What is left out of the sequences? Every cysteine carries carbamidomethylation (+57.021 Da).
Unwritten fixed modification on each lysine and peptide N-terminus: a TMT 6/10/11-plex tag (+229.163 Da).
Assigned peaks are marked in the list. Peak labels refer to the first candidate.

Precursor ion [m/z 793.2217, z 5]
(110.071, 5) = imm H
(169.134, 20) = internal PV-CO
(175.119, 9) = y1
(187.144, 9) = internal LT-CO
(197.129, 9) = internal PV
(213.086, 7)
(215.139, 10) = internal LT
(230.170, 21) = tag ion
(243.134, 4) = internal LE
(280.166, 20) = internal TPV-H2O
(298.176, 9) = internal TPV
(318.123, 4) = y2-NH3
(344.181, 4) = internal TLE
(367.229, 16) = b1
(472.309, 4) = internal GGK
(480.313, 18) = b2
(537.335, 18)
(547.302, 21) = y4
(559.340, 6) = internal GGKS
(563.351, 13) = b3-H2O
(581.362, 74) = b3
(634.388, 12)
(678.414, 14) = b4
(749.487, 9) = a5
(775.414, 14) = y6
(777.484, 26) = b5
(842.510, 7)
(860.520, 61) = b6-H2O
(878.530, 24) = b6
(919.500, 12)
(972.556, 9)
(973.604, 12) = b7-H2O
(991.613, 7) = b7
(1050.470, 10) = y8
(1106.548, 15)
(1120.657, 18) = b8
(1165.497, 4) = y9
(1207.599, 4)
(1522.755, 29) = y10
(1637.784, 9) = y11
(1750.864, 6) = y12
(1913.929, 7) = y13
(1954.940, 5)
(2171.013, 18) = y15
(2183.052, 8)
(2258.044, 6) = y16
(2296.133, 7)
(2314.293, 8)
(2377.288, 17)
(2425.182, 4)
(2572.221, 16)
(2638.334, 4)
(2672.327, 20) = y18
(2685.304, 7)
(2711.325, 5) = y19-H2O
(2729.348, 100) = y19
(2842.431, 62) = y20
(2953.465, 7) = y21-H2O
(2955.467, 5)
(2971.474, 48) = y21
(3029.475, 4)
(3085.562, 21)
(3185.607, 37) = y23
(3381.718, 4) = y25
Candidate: HLTPVTLELGGKSPCYIDKDCDLDIVCR (high)
Monoisotopic mass: 3961.0720 Da | Error: +0.0 ppm | Share of listed intensity explained: 81% | Bond coverage: 21 of 27 | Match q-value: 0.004 | From protein: Aldehyde dehydrogenase family 3 member A2 (ALDH3A2, P51648) | Protein positions: 200-227 | Neutral mass: 3961.072 Da

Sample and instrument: Biological source: Homo sapiens. The sample: material: esophageal biopsy; multiplexed: Barrett's esophagus, paired adjacent normal and non-Barrett's control biopsies. The protease used was trypsin. Spectrometer: Q Exactive HF-X. The peak lists were processed by MaxQuant, which moves fragments of known charge to their 1+ m/z.